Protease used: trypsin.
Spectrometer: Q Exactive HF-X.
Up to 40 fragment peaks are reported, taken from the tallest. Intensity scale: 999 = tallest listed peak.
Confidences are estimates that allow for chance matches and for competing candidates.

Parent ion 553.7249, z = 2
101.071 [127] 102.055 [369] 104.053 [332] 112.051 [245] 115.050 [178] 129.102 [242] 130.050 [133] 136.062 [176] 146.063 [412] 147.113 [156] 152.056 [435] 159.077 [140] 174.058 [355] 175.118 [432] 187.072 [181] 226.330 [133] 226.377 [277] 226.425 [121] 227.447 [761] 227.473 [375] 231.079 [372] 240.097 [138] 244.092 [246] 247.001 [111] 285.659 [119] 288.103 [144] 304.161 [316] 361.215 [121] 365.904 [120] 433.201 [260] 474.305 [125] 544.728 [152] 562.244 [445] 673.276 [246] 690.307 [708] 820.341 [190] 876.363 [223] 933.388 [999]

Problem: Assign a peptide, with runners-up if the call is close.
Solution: [+42.0106]-MGGEQEEER
Confidence: 99%

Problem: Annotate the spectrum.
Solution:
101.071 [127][imm. Q] 102.055 [369][imm. E] 104.053 [332][imm. M] 112.051 [245][?] 115.050 [178][internal-GG] 129.102 [242][?] 130.050 [133][?] 136.062 [176][?] 146.063 [412][a1] 147.113 [156][?] 152.056 [435][?] 159.077 [140][internal-GE-CO] 174.058 [355][b1] 175.118 [432][y1] 187.072 [181][internal-GE] 226.330 [133][?] 226.377 [277][?] 226.425 [121][?] 227.447 [761][?] 227.473 [375][?] 231.079 [372][b2] 240.097 [138][?] 244.092 [246][internal-GGE] 247.001 [111][?] 285.659 [119][?] 288.103 [144][b3] 304.161 [316][y2] 361.215 [121][?] 365.904 [120][?] 433.201 [260][y3] 474.305 [125][?] 544.728 [152][?] 562.244 [445][y4] 673.276 [246][y5-NH3] 690.307 [708][y5] 820.341 [190][?] 876.363 [223][y7] 933.388 [999][y8]

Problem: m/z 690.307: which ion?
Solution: Identity of m/z 690.307: y5 - the last 5 residues (QEEER), charge 1+.

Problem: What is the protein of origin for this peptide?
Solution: Nuclear migration protein nudC (NUDC, Q9Y266), residues 1 to 9.